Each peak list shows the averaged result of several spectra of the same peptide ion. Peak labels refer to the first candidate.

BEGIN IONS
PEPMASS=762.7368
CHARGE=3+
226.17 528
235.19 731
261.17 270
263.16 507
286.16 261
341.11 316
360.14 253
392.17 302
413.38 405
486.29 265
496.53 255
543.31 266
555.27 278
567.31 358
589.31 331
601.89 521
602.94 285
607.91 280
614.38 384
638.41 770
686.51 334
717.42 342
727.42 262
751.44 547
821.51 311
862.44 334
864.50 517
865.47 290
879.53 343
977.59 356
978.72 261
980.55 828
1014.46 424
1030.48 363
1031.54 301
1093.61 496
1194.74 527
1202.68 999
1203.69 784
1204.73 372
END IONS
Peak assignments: y5 (567.31) | y6 +A (638.41) | y7 +L (751.44) | y8 +Q (879.53) | y9 +T (980.55) | y10 +L (1093.61) | y11 +T (1194.74) | b2 +VY (263.16) | b3 +E (392.17) | a2 (235.19)
Proposed sequence: VYELAGDSAWTLTQLAAEL[Label:13C(6)]TK (confidence 0.99)
Modifications: a heavy SILAC label on L19
Calculated mass: 2285.1887 Da
Protein match: Quinone oxidoreductase 2 (qorB, P39315)
Order taken from the database: V1-Y2, L4-W10, A17-K21

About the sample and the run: Biological source: Escherichia coli. Method used for fragmentation: HCD. Fragment masses are of low resolution, good to about 0.5 m/z.